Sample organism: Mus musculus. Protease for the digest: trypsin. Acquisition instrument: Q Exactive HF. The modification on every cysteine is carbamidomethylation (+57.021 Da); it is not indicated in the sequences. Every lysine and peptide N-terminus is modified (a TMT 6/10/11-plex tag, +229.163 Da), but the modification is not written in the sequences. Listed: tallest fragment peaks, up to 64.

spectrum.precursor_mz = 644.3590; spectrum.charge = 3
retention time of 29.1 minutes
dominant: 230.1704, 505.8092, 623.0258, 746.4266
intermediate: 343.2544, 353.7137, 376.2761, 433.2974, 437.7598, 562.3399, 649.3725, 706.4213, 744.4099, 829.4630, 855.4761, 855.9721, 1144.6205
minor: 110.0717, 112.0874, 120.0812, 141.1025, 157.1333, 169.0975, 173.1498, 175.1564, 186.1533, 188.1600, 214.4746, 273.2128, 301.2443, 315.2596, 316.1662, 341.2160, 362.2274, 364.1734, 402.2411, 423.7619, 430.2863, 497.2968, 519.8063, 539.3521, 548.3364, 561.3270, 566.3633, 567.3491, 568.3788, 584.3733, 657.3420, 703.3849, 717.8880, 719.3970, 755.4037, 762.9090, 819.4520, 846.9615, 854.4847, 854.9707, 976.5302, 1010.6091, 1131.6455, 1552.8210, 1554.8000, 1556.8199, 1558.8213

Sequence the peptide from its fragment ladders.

With a charge of 3+, the precursor at m/z 644.3590 amounts to 1930.055 Da as a neutral molecule.

y series (read from the C-terminus; start 19.018, water plus a proton):
y1 376.2761: +357.2583 = K(+229.16)
y2 433.2974: +57.0213 = G
y3 562.3399: +129.0425 = E
y4 649.3725: +87.0326 = S
y5 746.4266: +97.0541 = P
Beyond the last y ion, up to the whole peptide (MH+): 1184.64 = a stretch of undetermined residues

b series, N-terminal residue first, counted from a proton (1.007):
b1 343.2544: +342.2471 = L/I with the terminal +229.16
b2 430.2863: +87.0319 = S
b3 567.3491: +137.0628 = H

The complement of y 746.4266 lies 618.29 from b 567.3491: a stretch of undetermined residues

Putting the steps together: LSH[618.29 Da]PSEGK. This is not a full sequence. I and L are not distinguished.

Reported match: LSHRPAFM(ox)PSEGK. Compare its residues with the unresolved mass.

618.29: RPAFM(ox), 618.295 by calculation
Calculated mass 1930.050 Da; observed 1930.055 Da.

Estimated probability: 99%
Peak annotations:
ion	m/z
y1	376.2761
y2	433.2974
y3	562.3399
y4	649.3725
y5	746.4266
b1	343.2544
b2	430.2863
b3	567.3491
b4++	362.2274
b7++	519.8063
y6-CH4SO	829.4630
y7-CH4SO	976.5302
y9-CH4SO	1144.6205
b4-NH3	706.4213
b4-NH3++	353.7137
b5-NH3++	402.2411
b6-NH3++	437.7598
a1	315.2596
a3	539.3521
precursor-CH4SO+++	623.0258
internal PAF	316.1662
imm. H	110.0717
imm. R-NH3	112.0874
imm. F	120.0812
whole tag	230.1704